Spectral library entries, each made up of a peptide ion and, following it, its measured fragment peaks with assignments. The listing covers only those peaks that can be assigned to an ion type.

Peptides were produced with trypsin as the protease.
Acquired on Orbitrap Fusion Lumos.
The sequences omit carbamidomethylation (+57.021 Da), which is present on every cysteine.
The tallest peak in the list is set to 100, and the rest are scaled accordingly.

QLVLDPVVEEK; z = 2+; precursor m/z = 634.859
    [101.071, 7] a1
    [129.102, 10] y1-H2O
    [147.113, 12] y1
    [169.133, 6] int(PV-CO)
    [197.128, 22] int(PV)
    [214.155, 36] a2
    [224.139, 19] b2-H2O
    [229.117, 6] int(LD)
    [242.149, 19] b2
    [258.144, 7] y2-H2O
    [276.156, 12] y2
    [296.196, 14] int(PVV)
    [323.207, 12] b3-H2O
    [324.189, 17] b3-NH3
    [328.186, 6] int(VLD)
    [341.218, 11] b3
    [387.187, 13] y3-H2O
    [405.197, 11] y3
    [425.240, 9] int(VLDP)
    [504.266, 18] y4
    [551.316, 26] b5-H2O
    [700.386, 100] y6
    [747.437, 6] b7-H2O
    [815.413, 39] y7
    [928.494, 39] y8
    [1027.566, 35] y9
P(correct): 99%